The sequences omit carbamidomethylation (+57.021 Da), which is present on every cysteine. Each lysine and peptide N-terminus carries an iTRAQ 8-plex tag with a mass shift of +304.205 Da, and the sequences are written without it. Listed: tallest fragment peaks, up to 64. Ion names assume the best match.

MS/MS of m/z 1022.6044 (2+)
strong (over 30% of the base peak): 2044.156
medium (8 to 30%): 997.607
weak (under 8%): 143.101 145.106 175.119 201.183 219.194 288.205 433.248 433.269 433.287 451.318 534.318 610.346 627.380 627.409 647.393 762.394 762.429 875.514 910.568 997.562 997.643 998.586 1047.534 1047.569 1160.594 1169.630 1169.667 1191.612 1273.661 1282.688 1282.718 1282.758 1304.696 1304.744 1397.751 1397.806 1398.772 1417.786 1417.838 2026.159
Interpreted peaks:
y1: 175.12
y2: 288.21
y5: 627.38
y8: 910.57
y9: 997.61
y11: 1169.67
y12: 1282.72
y13: 1397.75
b1: 433.27
b2: 534.32
b3: 647.39
b4: 762.43
b5: 875.51
b7: 1047.57
b9: 1191.61
b10: 1304.70
b11: 1417.79
y5-NH3: 610.35
precursor: 2044.16
Leading candidate: QTLDLGDSGLLPLEIR
Estimated confidence: confident, 99%
Alternatives: none
Mods: only the fixed ones; Theoretical neutral mass: 2043.1519 Da; Intensity explained: 79%; Backbone bonds with an ion: 12 of 15; Protein match: Methanethiol oxidase (Ahy_B04g069106, A0A444ZBR9); Species: Arachis hypogaea; Precursor neutral mass: 2043.194 Da

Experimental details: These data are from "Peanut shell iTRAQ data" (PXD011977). The biological source of the sample is Arachis hypogaea. Recorded for this sample: run type: fraction series; material: shell; extract: high-pH reversed-phase peptide fraction; itraq channels: mixed treatment conditions. The digesting enzyme was trypsin. Spectra from TripleTOF 5600.